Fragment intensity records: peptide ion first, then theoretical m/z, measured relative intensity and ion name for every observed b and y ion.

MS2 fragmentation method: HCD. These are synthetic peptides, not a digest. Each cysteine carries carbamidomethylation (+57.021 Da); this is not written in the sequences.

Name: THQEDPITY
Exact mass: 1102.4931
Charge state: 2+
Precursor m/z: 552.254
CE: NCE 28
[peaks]
283.129,100% [y2]
821.379,84% [b7]
182.081,82% [y1]
611.242,61% [b5]
708.295,39% [b6]
461.717,23% [b8^2+]
922.427,20% [b8]
239.114,16% [b2]
354.651,12% [b6^2+]
496.215,10% [b4]
367.172,8% [b3]
411.193,5% [b7^2+]
306.125,4% [b5^2+]
493.266,3% [y4]
$$$$

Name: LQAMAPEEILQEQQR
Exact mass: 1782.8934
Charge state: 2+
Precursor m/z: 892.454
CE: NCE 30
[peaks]
1269.643,100% [y10]
313.187,35% [b3]
242.150,25% [b2]
1340.680,25% [y11]
1542.758,16% [y13]
801.421,12% [y6]
1471.721,10% [y12]
635.325,10% [y10^2+]
688.337,8% [y5]
914.505,7% [y7]
560.279,7% [y4]
1043.548,7% [y8]
444.228,5% [b4]
431.236,5% [y3]
515.265,5% [b5]
1172.591,4% [y9]
670.844,3% [y11^2+]
175.119,3% [y1]
303.178,2% [y2]
870.403,1% [b8]
983.487,1% [b9]
1096.571,1% [b10]
$$$$

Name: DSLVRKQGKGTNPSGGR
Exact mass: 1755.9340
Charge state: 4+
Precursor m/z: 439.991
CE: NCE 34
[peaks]
473.247,100% [y5]
376.194,77% [y4]
237.127,76% [y5^2+]
518.966,69% [y15^3+]
289.162,67% [y3]
642.855,50% [b12^2+]
481.271,50% [y14^3+]
585.833,45% [b11^2+]
547.976,17% [y16^3+]
203.066,16% [b2]
175.119,14% [y1]
448.248,10% [y13^3+]
506.799,8% [b9^2+]
587.290,7% [y6]
745.359,7% [y8]
461.256,5% [b13^3+]
232.140,4% [y2]
699.415,4% [b6]
465.741,3% [y10^2+]
571.320,3% [b5]
535.309,3% [b10^2+]
437.230,3% [y9^2+]
415.219,3% [b4]
316.150,3% [b3]
490.267,3% [b14^3+]
593.818,2% [y12^2+]
688.337,2% [y7]
396.214,2% [y12^3+]
529.771,1% [y11^2+]
827.473,1% [b7]
414.240,1% [b7^2+]
$$$$

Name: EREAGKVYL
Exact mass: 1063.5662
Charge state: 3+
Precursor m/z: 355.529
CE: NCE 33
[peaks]
132.102,100% [y1]
671.347,40% [b6]
543.252,28% [b5]
286.151,24% [b2]
415.194,23% [b3]
385.711,14% [b7^2+]
295.165,11% [y2]
486.231,7% [b4]
579.350,4% [y5]
$$$$

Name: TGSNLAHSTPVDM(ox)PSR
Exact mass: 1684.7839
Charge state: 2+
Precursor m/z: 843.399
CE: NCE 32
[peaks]
1005.467,100% [y9]
506.239,87% [y4]
1142.526,81% [y10]
817.387,75% [y7]
681.331,58% [b7]
1213.563,50% [y11]
1180.559,47% [b12]
571.767,42% [y10^2+]
869.411,37% [b9]
918.435,37% [y8]
768.363,35% [b8]
473.235,32% [b5]
359.204,32% [y3]
360.151,23% [b4]
544.273,21% [b6]
607.285,15% [y11^2+]
175.119,14% [y1]
720.849,11% [y13^2+]
663.827,10% [y12^2+]
1327.595,9% [b13]
159.076,8% [b2]
621.266,8% [y5]
720.334,7% [y6]
764.365,7% [y14^2+]
1326.647,6% [y12]
$$$$

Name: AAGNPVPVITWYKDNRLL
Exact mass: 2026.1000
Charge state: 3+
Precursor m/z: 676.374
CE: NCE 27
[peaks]
759.427,100% [y12^2+]
857.488,69% [y14^2+]
314.146,20% [b4]
143.081,18% [b2]
132.102,17% [y1]
515.330,11% [y4]
808.962,8% [y13^2+]
661.367,8% [y10^2+]
1517.848,7% [y12]
630.357,7% [y5]
943.020,6% [y16^2+]
200.103,6% [b3]
1107.595,6% [y8]
1208.642,5% [y9]
245.186,5% [y2]
948.510,5% [b17^2+]
758.452,4% [y6]
914.509,3% [y15^2+]
604.825,3% [y9^2+]
510.267,2% [b6]
$$$$

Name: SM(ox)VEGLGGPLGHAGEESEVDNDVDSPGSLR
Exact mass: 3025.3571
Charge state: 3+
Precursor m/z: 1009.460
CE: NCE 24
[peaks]
1197.544,100% [y24^2+]
235.075,80% [b2]
616.341,60% [y6]
1282.597,57% [y26^2+]
731.368,56% [y7]
1174.533,52% [y11]
529.309,47% [y5]
334.143,44% [b3]
1169.033,36% [y23^2+]
1396.652,35% [y28^2+]
1347.118,34% [y27^2+]
830.437,33% [y8]
633.291,33% [b6]
463.186,31% [b4]
1273.602,27% [y12]
1059.506,27% [y10]
1140.522,25% [y22^2+]
877.388,24% [b18^2+]
926.923,24% [b19^2+]
945.464,20% [y9]
1035.454,20% [y20^2+]
984.436,17% [b20^2+]
1098.971,16% [b22^2+]
1254.086,15% [y25^2+]
520.207,14% [b5]
690.313,13% [b7]
1148.505,11% [b23^2+]
747.334,10% [b8]
1206.019,9% [b24^2+]
769.351,9% [b16^2+]
175.119,8% [y1]
1041.458,8% [b21^2+]
1249.535,8% [b25^2+]
1489.677,7% [y14]
957.471,7% [b10]
812.867,6% [b17^2+]
1402.645,6% [y13]
1006.943,6% [y19^2+]
288.203,6% [y2]
637.305,4% [y12^2+]
1151.551,4% [b12]
1408.653,4% [b15]
704.830,3% [b15^2+]
1222.589,3% [b13]
375.235,3% [y3]
938.414,3% [y18^2+]
432.257,3% [y4]
1537.695,3% [b16]
1804.783,2% [y17]
745.342,2% [y14^2+]
809.863,2% [y15^2+]
701.826,2% [y13^2+]
1618.719,2% [y15]
1279.610,2% [b14]
1014.492,2% [b11]
1753.770,2% [b18]
1091.996,2% [y21^2+]
1875.820,1% [y18]
1852.838,1% [b19]
530.257,1% [y10^2+]
587.770,1% [y11^2+]
1370.088,1% [b28^2+]
1624.727,1% [b17]
844.387,1% [b9]
640.309,1% [b14^2+]
611.798,1% [b13^2+]
902.895,1% [y17^2+]
576.279,1% [b12^2+]
1426.630,1% [b29^2+]
1326.572,1% [b27^2+]
$$$$

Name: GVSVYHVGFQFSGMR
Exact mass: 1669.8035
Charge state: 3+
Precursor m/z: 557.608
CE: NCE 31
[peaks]
929.430,100% [y8]
757.864,93% [y13^2+]
583.282,62% [y10^2+]
1028.498,56% [y9]
597.281,51% [y5]
664.814,45% [y11^2+]
450.213,44% [y4]
157.097,40% [b2]
175.119,32% [y1]
725.340,18% [y6]
363.174,15% [y6^2+]
363.181,15% [y3]
714.348,13% [y12^2+]
1165.557,13% [y10]
244.129,12% [b3]
872.408,11% [y7]
643.320,10% [b6]
946.478,4% [b9]
748.853,4% [b14^2+]
1328.620,4% [y11]
299.144,4% [y5^2+]
1074.537,4% [b10]
799.410,3% [b8]
343.198,3% [b4]
225.610,3% [y4^2+]
$$$$

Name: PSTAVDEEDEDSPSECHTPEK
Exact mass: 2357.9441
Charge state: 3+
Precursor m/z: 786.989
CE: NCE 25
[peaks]
952.360,100% [y16^2+]
1087.937,82% [y19^2+]
1001.895,68% [y17^2+]
542.740,66% [y9^2+]
1131.453,60% [y20^2+]
586.256,58% [y10^2+]
1037.413,50% [y18^2+]
373.208,44% [y3]
456.245,43% [b5]
357.177,43% [b4]
1084.473,41% [y9]
185.092,40% [b2]
894.847,35% [y15^2+]
1188.454,31% [b11]
765.804,22% [y13^2+]
571.272,21% [b6]
708.291,21% [y12^2+]
993.879,20% [b18^2+]
286.140,18% [b3]
830.326,18% [y14^2+]
474.256,17% [y4]
943.355,15% [b17^2+]
944.384,15% [b9]
771.345,14% [y6]
1171.505,14% [y10]
643.770,12% [y11^2+]
700.315,11% [b7]
829.357,10% [b8]
1275.486,9% [b12]
987.420,9% [y8]
1286.532,8% [y11]
386.176,8% [y6^2+]
611.315,7% [y5]
1106.927,7% [b20^2+]
147.113,7% [y1]
900.388,6% [y7]
1073.427,6% [b10]
1530.601,4% [y13]
1415.574,3% [y12]
306.161,2% [y5^2+]
$$$$